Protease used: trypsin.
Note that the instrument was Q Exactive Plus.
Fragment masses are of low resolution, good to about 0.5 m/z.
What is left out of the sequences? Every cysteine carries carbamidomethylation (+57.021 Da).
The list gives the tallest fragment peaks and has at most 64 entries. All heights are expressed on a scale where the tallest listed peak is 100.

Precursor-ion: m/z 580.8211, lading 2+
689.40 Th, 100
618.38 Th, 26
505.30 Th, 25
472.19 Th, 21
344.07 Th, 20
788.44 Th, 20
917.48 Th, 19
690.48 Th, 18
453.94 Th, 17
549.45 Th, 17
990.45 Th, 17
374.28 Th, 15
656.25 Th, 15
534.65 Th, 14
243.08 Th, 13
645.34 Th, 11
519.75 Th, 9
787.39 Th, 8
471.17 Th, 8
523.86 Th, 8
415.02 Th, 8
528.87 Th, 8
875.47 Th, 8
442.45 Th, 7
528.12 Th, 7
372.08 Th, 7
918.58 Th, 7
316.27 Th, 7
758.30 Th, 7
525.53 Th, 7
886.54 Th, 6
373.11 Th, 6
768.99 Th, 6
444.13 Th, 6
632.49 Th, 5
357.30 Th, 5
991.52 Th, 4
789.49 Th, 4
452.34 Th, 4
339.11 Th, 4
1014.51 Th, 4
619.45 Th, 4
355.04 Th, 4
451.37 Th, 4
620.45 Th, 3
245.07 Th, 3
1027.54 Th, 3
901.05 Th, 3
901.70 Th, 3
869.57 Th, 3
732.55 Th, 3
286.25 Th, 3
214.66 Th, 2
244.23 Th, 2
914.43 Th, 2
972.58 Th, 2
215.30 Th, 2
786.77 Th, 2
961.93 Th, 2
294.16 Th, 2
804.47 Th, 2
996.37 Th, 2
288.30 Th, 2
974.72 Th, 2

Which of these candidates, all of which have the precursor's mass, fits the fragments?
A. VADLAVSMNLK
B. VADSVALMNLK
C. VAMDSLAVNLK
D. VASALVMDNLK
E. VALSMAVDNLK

B, VADSVALMNLK. Matched b and y ions stand at 9 for A, 14 for B, 6 for C, 8 for D and 5 for E.

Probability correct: 99%
Annotation: y3 +NLK 374.28 | y4 +M 505.30 | y5 +L 618.38 | y6 +A 689.40 | y7 +V 788.44 | y8 +S 875.47 | y9 +D 990.45 | b3 +VAD 286.25 | b4 +S 373.11 | b5 +V 472.19 | b7 +AL 656.25 | b8 +M 787.39 | b10 +NL 1014.51 | y2-NH3 243.08 | y9-H2O 972.58 | y5 M+1 619.45 | y6 M+1 690.48 | y7 M+1 789.49 | y9 M+1 991.52